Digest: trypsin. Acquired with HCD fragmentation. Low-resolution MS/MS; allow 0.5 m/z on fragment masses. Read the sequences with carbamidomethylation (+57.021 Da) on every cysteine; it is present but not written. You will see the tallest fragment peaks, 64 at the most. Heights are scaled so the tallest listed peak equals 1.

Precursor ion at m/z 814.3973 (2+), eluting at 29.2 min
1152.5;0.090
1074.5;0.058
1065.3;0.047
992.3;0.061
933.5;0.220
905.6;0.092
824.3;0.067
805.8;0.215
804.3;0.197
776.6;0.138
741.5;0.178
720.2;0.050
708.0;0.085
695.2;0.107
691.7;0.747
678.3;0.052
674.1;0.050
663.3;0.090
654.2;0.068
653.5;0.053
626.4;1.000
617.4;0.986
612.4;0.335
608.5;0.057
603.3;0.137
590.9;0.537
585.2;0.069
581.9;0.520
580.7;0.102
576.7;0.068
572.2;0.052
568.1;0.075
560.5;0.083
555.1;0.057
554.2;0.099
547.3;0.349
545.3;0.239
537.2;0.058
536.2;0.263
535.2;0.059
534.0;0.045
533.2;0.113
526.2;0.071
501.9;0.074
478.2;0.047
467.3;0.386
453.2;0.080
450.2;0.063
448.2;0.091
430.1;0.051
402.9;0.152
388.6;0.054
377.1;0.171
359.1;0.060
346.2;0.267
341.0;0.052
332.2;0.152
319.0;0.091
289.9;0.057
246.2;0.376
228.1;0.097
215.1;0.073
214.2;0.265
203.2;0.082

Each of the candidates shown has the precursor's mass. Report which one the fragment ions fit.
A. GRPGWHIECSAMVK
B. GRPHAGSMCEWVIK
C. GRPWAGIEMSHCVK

A; GRPGWHIECSAMVK. Matching b and y ions: 19 for A, 12 for B and 7 for C.

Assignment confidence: 99%
Labelled peaks: 214.2 (b2+) | 228.1 (y2-H2O+) | 246.2 (y2+) | 359.1 (y3-H2O+) | 377.1 (y3+) | 402.9 (b7++) | 448.2 (y4+) | 467.3 (b8++) | 526.2 (a5+) | 535.2 (y5+) | 536.2 (b5-H2O+) | 547.3 (b9++) | 554.2 (b5+) | 590.9 (b10++) | 626.4 (b11++) | 663.3 (a6+) | 678.3 (y6-NH3+) | 691.7 (b12++ or b6+) | 695.2 (y6+) | 708.0 (y12++) | 741.5 (b13++) | 804.3 (b7+) | 824.3 (y7+) | 933.5 (b8+) | 1074.5 (y9+) | 1152.5 (a10+)